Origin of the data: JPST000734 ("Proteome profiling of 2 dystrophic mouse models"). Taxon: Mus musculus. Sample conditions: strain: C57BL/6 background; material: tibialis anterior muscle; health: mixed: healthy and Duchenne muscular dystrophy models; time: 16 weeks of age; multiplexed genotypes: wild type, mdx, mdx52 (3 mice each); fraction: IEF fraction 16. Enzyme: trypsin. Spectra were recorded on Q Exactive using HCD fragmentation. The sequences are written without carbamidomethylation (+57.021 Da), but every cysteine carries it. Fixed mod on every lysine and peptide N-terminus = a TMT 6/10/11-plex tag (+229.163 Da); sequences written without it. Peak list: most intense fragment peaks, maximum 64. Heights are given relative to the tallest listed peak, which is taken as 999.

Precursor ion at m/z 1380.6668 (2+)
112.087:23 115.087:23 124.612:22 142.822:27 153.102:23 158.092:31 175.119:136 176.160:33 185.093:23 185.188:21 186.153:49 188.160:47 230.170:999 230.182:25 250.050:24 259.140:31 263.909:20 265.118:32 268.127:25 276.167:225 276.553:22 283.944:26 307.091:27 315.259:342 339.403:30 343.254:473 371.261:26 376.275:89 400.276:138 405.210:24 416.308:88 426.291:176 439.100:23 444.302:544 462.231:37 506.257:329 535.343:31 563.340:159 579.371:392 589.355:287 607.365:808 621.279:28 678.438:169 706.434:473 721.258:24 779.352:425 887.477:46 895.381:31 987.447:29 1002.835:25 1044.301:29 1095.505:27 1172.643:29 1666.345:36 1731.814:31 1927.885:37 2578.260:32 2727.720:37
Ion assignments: 175.12 [y1]; 276.17 [y2]; 405.21 [y3]; 506.26 [y4]; 621.28 [y5]; 779.35 [y7]; 343.25 [b1]; 444.30 [b2]; 607.37 [b3]; 706.43 [b4]; 158.09 [y1-NH3]; 259.14 [y2-NH3]; 426.29 [b2-H2O]; 589.36 [b3-H2O]; 315.26 [a1]; 416.31 [a2]; 579.37 [a3]; 678.44 [a4]; 185.09 [int. PS]; 265.12 [int. TY]; 112.09 [imm(R-NH3)]; 230.17 [cleaved tag]
Peptide: ITYVPM(+15.99)TGGAPSM(+15.99)VTVDGTDTETR
How sure: 0.90
PTMs: oxidation on M6 and oxidation on M13; Bond coverage: 10 of 23; Species: Mus musculus; Observed mass: 2759.319 Da; Order not shown by the fragments: P5-D17, G18-T19